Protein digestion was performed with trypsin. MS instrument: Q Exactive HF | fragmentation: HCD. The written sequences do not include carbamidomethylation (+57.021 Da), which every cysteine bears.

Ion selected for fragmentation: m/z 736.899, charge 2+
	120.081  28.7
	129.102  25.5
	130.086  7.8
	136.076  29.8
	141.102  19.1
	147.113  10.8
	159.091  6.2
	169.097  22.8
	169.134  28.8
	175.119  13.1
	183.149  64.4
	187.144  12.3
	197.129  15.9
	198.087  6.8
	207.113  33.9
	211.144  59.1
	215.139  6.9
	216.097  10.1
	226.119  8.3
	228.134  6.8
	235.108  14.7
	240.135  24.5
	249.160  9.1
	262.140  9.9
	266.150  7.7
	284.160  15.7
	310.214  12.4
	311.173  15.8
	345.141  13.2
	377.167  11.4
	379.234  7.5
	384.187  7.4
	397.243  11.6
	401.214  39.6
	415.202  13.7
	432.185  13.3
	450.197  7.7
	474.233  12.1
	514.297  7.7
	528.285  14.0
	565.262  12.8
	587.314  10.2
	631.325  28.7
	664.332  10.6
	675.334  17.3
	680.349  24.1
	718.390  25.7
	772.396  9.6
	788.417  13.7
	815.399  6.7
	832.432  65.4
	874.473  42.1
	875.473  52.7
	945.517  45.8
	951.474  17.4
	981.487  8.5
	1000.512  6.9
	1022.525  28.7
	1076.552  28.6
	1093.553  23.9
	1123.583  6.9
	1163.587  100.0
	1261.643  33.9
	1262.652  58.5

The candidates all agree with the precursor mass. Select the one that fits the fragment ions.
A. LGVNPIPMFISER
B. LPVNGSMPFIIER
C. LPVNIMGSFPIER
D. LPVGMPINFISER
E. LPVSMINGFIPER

Candidate E, LPVSMINGFIPER. The b and y ion matches total 2 for A, 6 for B, 7 for C, 6 for D and 14 for E.

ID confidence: secure, 99%
Assigned peaks: imm(F) (120.081); internal PV-CO (169.134); y1 (175.119); a2 (183.149); internal PV (197.129); b2 (211.144); internal IN (228.134); internal PVS-H2O (266.150); internal PVS (284.160); b3 (310.214); b4-H2O (379.234); y3-NH3 (384.187); b4 (397.243); y3 (401.214); internal PVSM (415.202); y4 (514.297); b5 (528.285); y12^2+ (680.349); y6 (718.390); y7-NH3 (815.399); y7 (832.432); y8 (945.517); y9 (1076.552); y10 (1163.587); y11 (1262.652)
Likely co-fragmented peptide: SFNTFPIVSEMAK, 2+, precursor 735.87. Ions: y1 (147.113); b2 (235.108); b4 (450.197); y5 (565.262); y6 (664.332); y8 (874.473)